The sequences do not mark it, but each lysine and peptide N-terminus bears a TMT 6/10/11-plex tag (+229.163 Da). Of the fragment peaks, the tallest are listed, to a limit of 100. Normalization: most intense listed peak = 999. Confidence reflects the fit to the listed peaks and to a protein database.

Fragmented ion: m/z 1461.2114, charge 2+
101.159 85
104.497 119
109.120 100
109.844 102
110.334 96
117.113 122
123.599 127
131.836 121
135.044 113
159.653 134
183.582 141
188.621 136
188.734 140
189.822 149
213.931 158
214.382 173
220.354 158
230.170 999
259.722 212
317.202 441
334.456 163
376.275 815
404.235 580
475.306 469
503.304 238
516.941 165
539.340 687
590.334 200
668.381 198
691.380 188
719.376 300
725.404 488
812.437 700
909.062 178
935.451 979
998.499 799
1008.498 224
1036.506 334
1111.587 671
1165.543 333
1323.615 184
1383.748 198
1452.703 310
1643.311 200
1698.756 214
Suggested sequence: SSVSETDTETGSEASILGESGEYK (very strong, 99%)
Modifications: only the fixed ones
Molecular formula: C116[13C]8H199N27[15N]2O51
Matched intensity: 73%
Bond coverage: 16 of 23
Species: Canis lupus
Precursor neutral mass: 2920.408 Da
Peaks accounted for: 230.170 cleaved tag; 317.202 b1; 376.275 y1; 404.235 b2; 475.306 a3; 503.304 b3; 539.340 y2; 590.334 b4; 668.381 y3; 691.380 a5; 719.376 b5; 725.404 y4; 812.437 y5; 935.451 b7; 998.499 y7; 1036.506 b8; 1111.587 y8; 1165.543 b9; 1323.615 b11; 1452.703 parent-NH3++

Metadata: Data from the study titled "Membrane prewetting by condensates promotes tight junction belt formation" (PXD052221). Biological source: Canis lupus familiaris. Recorded for this sample: strain: MDCK-II. The proteins underwent trypsin digestion. Instrument | Orbitrap Fusion Lumos.